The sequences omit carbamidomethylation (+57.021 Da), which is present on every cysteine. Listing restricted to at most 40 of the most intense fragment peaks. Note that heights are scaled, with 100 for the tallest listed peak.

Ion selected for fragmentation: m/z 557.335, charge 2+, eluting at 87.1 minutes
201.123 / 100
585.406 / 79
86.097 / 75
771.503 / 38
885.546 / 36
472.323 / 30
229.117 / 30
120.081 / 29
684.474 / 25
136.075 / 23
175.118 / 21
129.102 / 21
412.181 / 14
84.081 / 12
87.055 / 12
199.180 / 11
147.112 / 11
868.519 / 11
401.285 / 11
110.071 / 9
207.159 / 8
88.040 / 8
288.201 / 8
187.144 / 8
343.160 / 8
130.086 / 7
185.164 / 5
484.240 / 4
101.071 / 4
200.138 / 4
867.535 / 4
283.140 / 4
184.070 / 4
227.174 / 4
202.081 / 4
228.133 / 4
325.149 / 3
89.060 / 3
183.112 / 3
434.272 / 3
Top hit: DLNSVLALIR
Confidence: very high
Close rivals: none in contention
Modified residues: none
Explained intensity: 78%
Bonds covered: 8 of 9
Precursor neutral mass: 1112.655 Da
Order not shown by the fragments: D1-L2
Marked peaks:
201.123 / 100 (a2)
585.406 / 79 (y5)
86.097 / 75 (immonium L/I)
771.503 / 38 (y7)
885.546 / 36 (y8)
472.323 / 30 (y4)
229.117 / 30 (b2)
120.081 / 29 (?)
684.474 / 25 (y6)
136.075 / 23 (?)
175.118 / 21 (y1)
129.102 / 21 (?)
412.181 / 14 (b4-18)
84.081 / 12 (?)
87.055 / 12 (immonium N)
199.180 / 11 (internal LI-28)
147.112 / 11 (?)
868.519 / 11 (y8-17)
401.285 / 11 (y3)
110.071 / 9 (?)
207.159 / 8 (?)
88.040 / 8 (a1)
288.201 / 8 (y2)
187.144 / 8 (?)
343.160 / 8 (b3)
130.086 / 7 (?)
185.164 / 5 (?)
484.240 / 4 (?)
101.071 / 4 (?)
200.138 / 4 (internal LN-28)
867.535 / 4 (y8-18)
283.140 / 4 (?)
184.070 / 4 (internal NS-18)
227.174 / 4 (internal LI)
202.081 / 4 (internal NS)
228.133 / 4 (internal LN)
325.149 / 3 (b3-18)
89.060 / 3 (?)
183.112 / 3 (?)
434.272 / 3 (y8-18^2)

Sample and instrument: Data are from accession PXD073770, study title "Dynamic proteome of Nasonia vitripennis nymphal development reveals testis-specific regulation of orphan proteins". Sample from Nasonia vitripennis. Digestion: trypsin. The mass spectrometer was Q Exactive HF.